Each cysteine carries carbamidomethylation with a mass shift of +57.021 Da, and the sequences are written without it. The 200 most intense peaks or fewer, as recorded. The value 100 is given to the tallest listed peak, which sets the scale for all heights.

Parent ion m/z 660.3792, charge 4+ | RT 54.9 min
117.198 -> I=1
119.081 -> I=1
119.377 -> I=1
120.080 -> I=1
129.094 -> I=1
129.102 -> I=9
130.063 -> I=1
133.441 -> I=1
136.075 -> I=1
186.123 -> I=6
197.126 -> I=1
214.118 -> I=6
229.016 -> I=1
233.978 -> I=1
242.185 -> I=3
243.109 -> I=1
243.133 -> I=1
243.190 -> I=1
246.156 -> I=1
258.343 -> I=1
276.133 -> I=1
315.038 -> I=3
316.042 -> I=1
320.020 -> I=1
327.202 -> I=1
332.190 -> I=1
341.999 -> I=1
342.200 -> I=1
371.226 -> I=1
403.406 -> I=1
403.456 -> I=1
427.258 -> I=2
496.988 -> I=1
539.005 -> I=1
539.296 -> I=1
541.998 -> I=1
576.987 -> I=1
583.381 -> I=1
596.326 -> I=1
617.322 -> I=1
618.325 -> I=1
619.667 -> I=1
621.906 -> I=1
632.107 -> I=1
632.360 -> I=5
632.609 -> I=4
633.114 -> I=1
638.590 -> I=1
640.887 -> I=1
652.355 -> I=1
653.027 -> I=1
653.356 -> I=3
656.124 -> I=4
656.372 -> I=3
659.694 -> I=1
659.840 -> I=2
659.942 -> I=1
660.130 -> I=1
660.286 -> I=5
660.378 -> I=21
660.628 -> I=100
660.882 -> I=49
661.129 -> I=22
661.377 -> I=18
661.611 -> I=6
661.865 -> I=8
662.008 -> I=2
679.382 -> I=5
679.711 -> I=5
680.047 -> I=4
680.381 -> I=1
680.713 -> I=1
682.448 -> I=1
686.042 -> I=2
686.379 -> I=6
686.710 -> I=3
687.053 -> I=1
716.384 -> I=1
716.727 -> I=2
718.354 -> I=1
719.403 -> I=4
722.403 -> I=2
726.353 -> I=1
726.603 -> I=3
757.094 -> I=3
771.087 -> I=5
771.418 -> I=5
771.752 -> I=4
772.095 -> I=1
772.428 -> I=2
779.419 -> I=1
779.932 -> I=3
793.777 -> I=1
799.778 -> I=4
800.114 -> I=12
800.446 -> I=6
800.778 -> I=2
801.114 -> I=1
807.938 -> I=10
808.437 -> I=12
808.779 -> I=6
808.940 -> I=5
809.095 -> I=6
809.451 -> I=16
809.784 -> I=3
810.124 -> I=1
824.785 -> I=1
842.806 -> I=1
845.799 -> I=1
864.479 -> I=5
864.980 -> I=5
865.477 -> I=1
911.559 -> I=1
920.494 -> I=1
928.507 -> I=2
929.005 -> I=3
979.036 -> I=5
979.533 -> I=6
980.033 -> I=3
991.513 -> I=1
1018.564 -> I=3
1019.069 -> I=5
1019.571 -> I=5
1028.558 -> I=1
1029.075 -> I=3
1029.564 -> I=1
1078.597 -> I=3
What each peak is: y4 at 539.296, y5 +G at 596.326, y11+++ at 427.258, y13++ +YD at 779.419, y14++ +G at 807.938, y15++ +L at 864.479, y16++ +Q at 928.507, y17++ +T at 979.036, y17+++ at 653.027, y18++ +V at 1028.558, y18+++ at 686.042, y21+++ +ELV at 799.778, y22++++ +K at 632.107, b2 +IK at 242.185, b3 +E at 371.226, b5 +LV at 583.381, b6 +V at 682.448, b8 +TQ at 911.559, prec-NH3++++ at 656.124, prec++++ at 660.378, int(ELV) at 342.200, immonium Y at 136.075, b2 13C at 243.190, y17+++ 13C at 653.356, prec-NH3++++ 13C at 656.372, y18+++ 13C at 686.379, y18+++ 13C2 at 686.710, y21+++ 13C at 800.114, y21+++ 13C2 at 800.446, y21+++ 13C3 at 800.778, y14++ 13C at 808.437, y14++ 13C2 at 808.940, y15++ 13C at 864.980, y15++ 13C2 at 865.477, y16++ 13C at 929.005, y17++ 13C at 979.533, y17++ 13C2 at 980.033
Sequences that fit:
1. IKELVVTQLGYDTRVTILGHVQR (confident, 99%)
PTMs: none
Chemical formula: C118H200N34O34
Calculated mass: 2637.4966 Da
Mass error: -3.4 ppm
Explained intensity: 27%
Residues whose order the peaks leave open: L4-V5, Y11-D12, T13-L18, H20-R23

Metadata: The sample derives from Homo sapiens. Digestion protease: trypsin. MS/MS fragmentation: HCD.